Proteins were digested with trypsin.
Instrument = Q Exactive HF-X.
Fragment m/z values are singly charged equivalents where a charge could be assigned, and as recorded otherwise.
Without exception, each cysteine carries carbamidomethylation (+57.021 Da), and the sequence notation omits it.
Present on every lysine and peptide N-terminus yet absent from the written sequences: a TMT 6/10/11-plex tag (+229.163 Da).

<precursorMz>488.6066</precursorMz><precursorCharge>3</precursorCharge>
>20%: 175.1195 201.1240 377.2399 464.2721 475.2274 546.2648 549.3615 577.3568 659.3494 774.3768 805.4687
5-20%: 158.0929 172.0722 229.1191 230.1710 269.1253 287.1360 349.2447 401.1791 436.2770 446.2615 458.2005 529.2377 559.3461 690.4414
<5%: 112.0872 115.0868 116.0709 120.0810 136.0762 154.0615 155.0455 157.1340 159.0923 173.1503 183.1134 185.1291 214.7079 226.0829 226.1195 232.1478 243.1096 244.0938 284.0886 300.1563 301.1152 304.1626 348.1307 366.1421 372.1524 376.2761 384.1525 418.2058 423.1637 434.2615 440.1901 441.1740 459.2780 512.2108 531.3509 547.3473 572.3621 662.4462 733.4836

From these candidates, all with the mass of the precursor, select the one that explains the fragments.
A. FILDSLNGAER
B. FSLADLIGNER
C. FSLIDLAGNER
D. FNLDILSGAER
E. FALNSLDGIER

Final answer: C, FSLIDLAGNER. Ion types: b and y; matched: 6 for A, 7 for B, 12 for C, 3 for D and 3 for E.

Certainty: 0.99
Ion assignments: 175.1195: y_1; 304.1626: y_2; 418.2058: y_3; 475.2274: y_4; 546.2648: y_5; 659.3494: y_6; 774.3768: y_7; 377.2399: b_1; 464.2721: b_2; 577.3568: b_3; 690.4414: b_4; 805.4687: b_5; 158.0929: y_1-NH3; 287.1360: y_2-NH3; 401.1791: y_3-NH3; 458.2005: y_4-NH3; 529.2377: y_5-NH3; 446.2615: b_2-H2O; 559.3461: b_3-H2O; 349.2447: a_1; 436.2770: a_2; 549.3615: a_3; 662.4462: a_4; 157.1340: internal-LA-CO; 172.0722: internal-GN; 183.1134: internal-SL-H2O; 185.1291: internal-LA; 201.1240: internal-SL; 226.0829: internal-NE-H2O; 229.1191: internal-ID; 243.1096: internal-AGN; 244.0938: internal-NE; 300.1563: internal-DLA; 301.1152: internal-GNE; 372.1524: internal-AGNE; 112.0872: imm(R-NH3); 120.0810: imm(F); 230.1710: cleaved tag